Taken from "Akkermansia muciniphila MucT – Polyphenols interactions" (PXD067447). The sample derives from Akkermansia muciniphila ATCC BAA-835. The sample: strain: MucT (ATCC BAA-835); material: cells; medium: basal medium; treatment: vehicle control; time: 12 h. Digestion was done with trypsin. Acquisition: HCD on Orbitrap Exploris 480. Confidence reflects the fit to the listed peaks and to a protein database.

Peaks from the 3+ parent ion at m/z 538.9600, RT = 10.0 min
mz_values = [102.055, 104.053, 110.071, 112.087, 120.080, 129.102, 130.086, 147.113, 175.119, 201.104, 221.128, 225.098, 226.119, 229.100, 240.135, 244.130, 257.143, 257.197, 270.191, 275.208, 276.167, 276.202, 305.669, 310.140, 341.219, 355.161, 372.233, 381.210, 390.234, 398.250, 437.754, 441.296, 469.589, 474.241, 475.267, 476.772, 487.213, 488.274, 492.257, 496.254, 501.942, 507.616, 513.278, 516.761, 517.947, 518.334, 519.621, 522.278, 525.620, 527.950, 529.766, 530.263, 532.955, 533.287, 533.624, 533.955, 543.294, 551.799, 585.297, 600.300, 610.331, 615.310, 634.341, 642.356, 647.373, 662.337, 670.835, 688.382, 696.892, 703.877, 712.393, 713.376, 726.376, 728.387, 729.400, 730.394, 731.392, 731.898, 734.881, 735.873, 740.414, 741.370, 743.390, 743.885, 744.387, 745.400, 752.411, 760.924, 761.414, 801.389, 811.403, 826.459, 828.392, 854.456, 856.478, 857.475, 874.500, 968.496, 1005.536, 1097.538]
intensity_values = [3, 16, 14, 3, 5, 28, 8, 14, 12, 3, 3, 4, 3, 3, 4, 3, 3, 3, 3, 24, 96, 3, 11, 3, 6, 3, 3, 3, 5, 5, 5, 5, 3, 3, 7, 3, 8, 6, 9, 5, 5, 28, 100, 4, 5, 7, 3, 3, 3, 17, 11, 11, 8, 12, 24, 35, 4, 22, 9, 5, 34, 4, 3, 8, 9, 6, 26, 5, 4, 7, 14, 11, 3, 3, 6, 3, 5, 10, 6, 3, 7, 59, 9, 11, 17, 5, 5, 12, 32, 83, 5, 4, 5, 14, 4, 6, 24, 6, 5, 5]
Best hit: RLQDPMLNEKDKK
Match probability: 0.99
Other contenders: none
PTMs: none | Elemental formula: C68H119N21O22S | Calculated mass: 1613.8559 Da | Error: +1.4 ppm | Protein: Outer membrane chaperone Skp (OmpH) (Amuc_0405, B2UND1) | Position in protein: 79-91 | Order taken from the database: R1-L2
Fragment ions:
| m/z | ion |
|---|---|
| 102.06 | Imm-E |
| 104.05 | Imm-M |
| 112.09 | Imm-R-NH3 |
| 129.10 | y1-H2O |
| 130.09 | y1-NH3 |
| 147.11 | y1 |
| 201.10 | int(PM-CO) |
| 229.10 | int(PM) |
| 244.13 | int(KD) |
| 257.14 | b4++ |
| 257.20 | y2-H2O |
| 270.19 | b2 |
| 275.21 | y2 |
| 305.67 | b5++ |
| 381.21 | y6++ |
| 390.23 | y3 |
| 398.25 | b3 |
| 437.75 | y7++ |
| 487.21 | int(NEKD) |
| 496.25 | b4-NH3 |
| 513.28 | b4 |
| 518.33 | y4 |
| 532.96 | precursor-H2O+++ |
| 533.29 | precursor-NH3+++ |
| 551.80 | y9++ |
| 610.33 | b5 |
| 647.37 | y5 |
| 670.84 | b11++ |
| 713.38 | a6 |
| 734.88 | b12++ |
| 741.37 | b6 |
| 744.39 | y6-NH3 |
| 761.41 | y6 |
| 826.46 | a7 |
| 854.46 | b7 |
| 857.48 | y7-NH3 |
| 874.50 | y7 |
| 968.50 | b8 |
| 1005.54 | y8 |
| 1097.54 | b9 |